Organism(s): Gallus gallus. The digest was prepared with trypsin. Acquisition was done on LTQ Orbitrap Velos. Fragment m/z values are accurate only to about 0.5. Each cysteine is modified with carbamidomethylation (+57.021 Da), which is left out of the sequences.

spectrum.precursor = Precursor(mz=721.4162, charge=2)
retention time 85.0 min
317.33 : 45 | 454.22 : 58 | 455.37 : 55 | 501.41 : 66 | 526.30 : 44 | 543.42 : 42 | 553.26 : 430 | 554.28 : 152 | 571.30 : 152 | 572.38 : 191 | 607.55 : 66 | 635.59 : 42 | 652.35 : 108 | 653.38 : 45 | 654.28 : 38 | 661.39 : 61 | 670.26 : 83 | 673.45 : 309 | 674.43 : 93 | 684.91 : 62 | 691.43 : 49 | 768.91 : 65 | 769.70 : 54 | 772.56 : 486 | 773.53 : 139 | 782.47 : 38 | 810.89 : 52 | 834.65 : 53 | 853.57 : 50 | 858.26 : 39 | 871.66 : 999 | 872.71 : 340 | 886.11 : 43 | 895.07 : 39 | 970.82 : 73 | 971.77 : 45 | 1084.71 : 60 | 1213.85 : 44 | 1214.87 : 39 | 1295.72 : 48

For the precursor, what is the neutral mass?
1440.818 Da, i.e. (m/z − 1.00728) × 2.

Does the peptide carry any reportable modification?
The answer is no.

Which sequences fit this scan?
EVENVVVTALAGLK
Certainty: 99%

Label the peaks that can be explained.
m/z 317.33: y3
m/z 454.22: b4-H2O
m/z 501.41: y5
m/z 553.26: b5-H2O
m/z 571.30: b5
m/z 572.38: y6
m/z 607.55: y12++
m/z 652.35: b6-H2O
m/z 670.26: b6
m/z 673.45: y7
m/z 674.43: y7 M+1
m/z 772.56: y8
m/z 773.53: y8 M+1
m/z 871.66: y9
m/z 872.71: y9 M+1
m/z 970.82: y10
m/z 971.77: y10 M+1
m/z 1084.71: y11
m/z 1213.85: y12
m/z 1214.87: y12 M+1